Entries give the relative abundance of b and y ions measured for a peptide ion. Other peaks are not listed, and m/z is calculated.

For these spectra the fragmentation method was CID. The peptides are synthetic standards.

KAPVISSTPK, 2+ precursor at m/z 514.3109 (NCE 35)
828.483(9999) "y(8)"
414.745(5400) "y(8)++"
899.520(4599) "y(9)"
450.263(1899) "y(9)++"
632.361(1300) "y(6)"
200.139(1100) "b(2)"
784.456(700) "b(8)"
396.261(500) "b(4)"
244.166(400) "y(2)"
731.430(400) "y(7)"
345.213(200) "y(3)"
432.245(200) "y(4)"
519.277(200) "y(5)"
596.377(100) "b(6)"
881.509(100) "b(9)"

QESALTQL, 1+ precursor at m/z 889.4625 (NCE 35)
758.368(9999) "b(7)"
529.262(5200) "b(5)"
630.309(5097) "b(6)"
632.361(2800) "y(6)"
361.208(2199) "y(3)"
474.292(1500) "y(4)"
545.329(1200) "y(5)"
416.178(1000) "b(4)"
345.140(500) "b(3)"
258.108(300) "b(2)"
260.160(300) "y(2)"
761.404(300) "y(7)"

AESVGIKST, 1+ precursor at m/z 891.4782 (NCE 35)
772.420(9999) "b(8)"
691.398(5297) "y(7)"
557.293(3501) "b(6)"
335.193(2800) "y(3)"
505.298(2300) "y(5)"
604.366(1400) "y(6)"
685.388(1300) "b(7)"
448.277(700) "y(4)"
444.209(500) "b(5)"
288.119(200) "b(3)"
387.187(100) "b(4)"
820.441(100) "y(8)"

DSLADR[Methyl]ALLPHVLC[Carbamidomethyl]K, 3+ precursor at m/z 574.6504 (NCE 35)
377.207(9999) "y(6)++"
753.408(8500) "y(6)"
969.536(5497) "b(9)"
703.900(3999) "y(12)++"
856.452(3501) "b(8)"
760.443(2700) "y(13)++"
519.296(2600) "y(4)"
328.681(1800) "y(5)++"
656.355(1600) "y(5)"
420.228(1400) "y(3)"
788.419(1300) "b(14)++"
485.272(1200) "b(9)++"
602.328(1200) "b(11)++"
743.368(1200) "b(7)"
610.868(1100) "y(10)++"
433.749(1000) "y(7)++"
428.730(800) "b(8)++"
708.404(800) "b(13)++"
651.862(700) "b(12)++"
866.492(700) "y(7)"
668.382(500) "y(11)++"
307.143(400) "y(2)"
372.188(300) "b(7)++"
525.810(300) "y(9)++"
203.066(200) "b(2)"
316.150(200) "b(3)"
387.187(200) "b(4)"
502.214(200) "b(5)"
533.798(200) "b(10)++"
672.331(200) "b(6)"
803.958(200) "y(14)++"

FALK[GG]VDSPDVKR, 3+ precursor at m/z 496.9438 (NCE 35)
635.859(9999) "y(10)++"
351.201(5400) "y(6)++"
579.317(3501) "y(9)++"
671.378(1800) "y(11)++"
458.248(1500) "y(8)++"
219.113(1300) "b(2)"
307.685(1300) "y(5)++"
788.430(1300) "b(6)"
408.714(800) "y(7)++"
574.335(600) "b(4)"
614.362(600) "y(5)"
402.282(500) "y(3)"
517.309(500) "y(4)"
673.403(400) "b(5)"
701.394(400) "y(6)"
201.645(300) "y(3)++"
332.197(300) "b(3)"
816.421(300) "y(7)"
175.119(200) "y(1)"
259.158(200) "y(4)++"
287.671(200) "b(4)++"
303.214(200) "y(2)"
875.462(200) "b(7)"
915.489(200) "y(8)"
438.235(100) "b(7)++"
544.275(100) "b(9)++"

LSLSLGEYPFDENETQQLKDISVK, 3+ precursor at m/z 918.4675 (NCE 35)
1120.540(9999) "y(19)++"
945.976(4199) "y(16)++"
1027.507(3200) "y(17)++"
1220.598(2099) "y(21)++"
1177.082(1999) "y(20)++"
1092.029(1500) "y(18)++"
1277.140(400) "y(22)++"
863.451(300) "b(8)"
401.239(200) "b(4)"
514.324(200) "b(5)"
700.388(200) "b(7)"
897.449(200) "y(15)++"
446.297(100) "y(4)"
766.402(100) "y(13)++"
823.915(100) "y(14)++"
1320.656(100) "y(23)++"

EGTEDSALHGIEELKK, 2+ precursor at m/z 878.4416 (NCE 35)
816.483(9999) "y(7)"
953.541(9999) "y(8)"
813.920(7270) "y(15)++"
1224.695(5000) "y(11)"
1481.675(5000) "b(14)"
612.851(4545) "y(11)++"
940.401(4545) "b(9)"
805.389(4091) "b(15)++"
1066.625(4091) "y(9)"
670.364(2727) "y(12)++"
785.410(2727) "y(14)++"
1368.591(2727) "b(13)"
646.377(2273) "y(5)"
1110.506(2273) "b(11)"
1239.549(2273) "b(12)"
517.334(1817) "y(4)"
1137.663(1817) "y(10)"
388.292(1363) "y(3)"
1339.722(1363) "y(12)"
532.189(909) "b(5)"
684.799(909) "b(13)++"
734.886(909) "y(13)++"
741.341(909) "b(14)++"
759.461(909) "y(6)"
803.342(909) "b(8)"
997.422(909) "b(10)"
1609.770(909) "b(15)"
690.258(454) "b(7)"

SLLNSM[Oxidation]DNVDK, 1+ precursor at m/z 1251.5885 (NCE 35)
1105.483(9999) "b(10)"
475.251(8998) "y(4)"
990.456(8700) "b(9)"
938.388(7001) "y(8)"
1051.472(5097) "y(9)"
891.388(4599) "b(8)"
824.345(3601) "y(7)"
590.278(2800) "y(5)"
737.313(2800) "y(6)"
777.345(2400) "b(7)"
1164.557(600) "y(10)"
428.250(200) "b(4)"
515.282(200) "b(5)"
662.318(200) "b(6)"